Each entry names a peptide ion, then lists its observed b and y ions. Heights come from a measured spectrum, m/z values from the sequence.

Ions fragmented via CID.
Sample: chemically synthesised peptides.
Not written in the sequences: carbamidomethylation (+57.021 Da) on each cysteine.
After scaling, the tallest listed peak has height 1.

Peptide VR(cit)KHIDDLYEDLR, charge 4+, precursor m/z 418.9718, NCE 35
> 175.119 0.050 = y1
> 202.119 0.010 = y3(2+)
> 257.161 0.030 = b2
> 266.640 0.040 = y4(2+)
> 288.203 0.050 = y2
> 348.172 0.030 = y5(2+)
> 381.205 0.080 = b9(3+)
> 403.230 0.270 = y3
> 424.219 0.020 = b10(3+)
> 433.230 0.020 = b7(2+)
> 462.227 0.040 = y7(2+)
> 489.772 1.000 = b8(2+)
> 532.273 0.280 = y4
> 571.304 0.270 = b9(2+)
> 635.399 0.020 = b5
> 635.825 0.020 = b10(2+)
> 693.338 0.020 = b11(2+)

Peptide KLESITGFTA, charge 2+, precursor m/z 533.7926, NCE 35
> 191.103 0.310 = y2
> 242.186 0.030 = b2
> 338.171 0.030 = y3
> 371.229 0.170 = b3
> 395.193 0.060 = y4
> 438.745 0.100 = b8(2+)
> 458.261 0.080 = b4
> 489.269 1.000 = b9(2+)
> 496.240 0.510 = y5
> 571.345 0.590 = b5
> 609.324 0.040 = y6
> 672.393 0.320 = b6
> 696.356 0.170 = y7
> 729.414 0.090 = b7
> 825.399 0.050 = y8
> 876.483 1.000 = b8
> 977.530 0.120 = b9

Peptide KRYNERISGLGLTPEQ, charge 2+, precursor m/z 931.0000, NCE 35
> 373.172 0.080 = y3
> 474.219 0.040 = y4
> 562.310 0.040 = b4
> 587.304 0.010 = y5
> 609.341 0.030 = b10(2+)
> 637.852 0.040 = b11(2+)
> 691.352 0.130 = b5
> 694.394 0.020 = b12(2+)
> 744.918 0.060 = b13(2+)
> 757.409 0.010 = y7
> 793.444 0.050 = b14(2+)
> 814.430 0.040 = y8
> 847.453 0.030 = b6
> 857.965 1.000 = b15(2+)
> 866.952 0.390 = y15(2+)
> 901.463 0.050 = y9
> 1170.648 0.150 = y11
> 1299.690 0.030 = y12
> 1413.733 0.020 = y13
> 1576.797 0.070 = y14

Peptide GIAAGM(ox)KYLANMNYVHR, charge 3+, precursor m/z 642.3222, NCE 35
> 242.150 0.112 = b3
> 287.658 0.025 = y4(2+)
> 312.178 0.088 = y2
> 313.187 0.075 = b4
> 323.173 0.012 = b7(2+)
> 344.680 0.025 = y5(2+)
> 370.208 0.025 = b5
> 404.705 0.050 = b8(2+)
> 410.200 0.075 = y6(2+)
> 411.246 0.200 = y3
> 461.247 0.050 = b9(2+)
> 467.222 0.150 = y7(2+)
> 496.765 0.125 = b10(2+)
> 502.740 0.175 = y8(2+)
> 517.244 0.038 = b6
> 553.787 0.150 = b11(2+)
> 559.282 0.088 = y9(2+)
> 574.310 0.325 = y4
> 619.307 0.213 = b12(2+)
> 645.339 0.025 = b7
> 676.328 0.062 = b13(2+)
> 688.353 0.425 = y5
> 704.861 0.100 = y11(2+)
> 757.860 0.150 = b14(2+)
> 778.379 0.088 = y12(2+)
> 806.890 0.700 = y13(2+)
> 808.402 0.250 = b8
> 819.393 0.162 = y6
> 842.408 0.513 = y14(2+)
> 875.924 0.125 = b16(2+)
> 877.927 1.000 = y15(2+)
> 921.486 0.088 = b9
> 933.436 0.175 = y7
> 934.469 0.100 = y16(2+)
> 992.523 0.125 = b10
> 1004.473 0.112 = y8
> 1106.566 0.062 = b11
> 1117.557 0.025 = y9
> 1237.607 0.012 = b12
> 1280.620 0.012 = y10

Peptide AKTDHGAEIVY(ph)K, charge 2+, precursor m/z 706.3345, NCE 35
> 200.139 0.010 = b2
> 301.187 0.050 = b3
> 341.169 0.030 = b7(2+)
> 390.142 0.770 = y2
> 401.691 0.020 = y6(2+)
> 405.691 0.100 = b8(2+)
> 416.214 0.570 = b4
> 462.233 0.140 = b9(2+)
> 489.211 0.370 = y3
> 498.731 0.250 = y8(2+)
> 511.767 0.160 = b10(2+)
> 553.273 0.340 = b5
> 556.245 0.030 = y9(2+)
> 602.295 0.270 = y4
> 606.768 0.800 = y10(2+)
> 610.294 0.150 = b6
> 633.282 0.380 = b11(2+)
> 670.816 0.140 = y11(2+)
> 681.331 0.100 = b7
> 731.338 0.100 = y5
> 802.375 0.120 = y6
> 810.374 0.190 = b8
> 859.396 0.560 = y7
> 923.458 0.440 = b9
> 996.455 1.000 = y8
> 1022.527 0.910 = b10
> 1111.482 0.210 = y9
> 1212.530 0.240 = y10
> 1265.556 0.250 = b11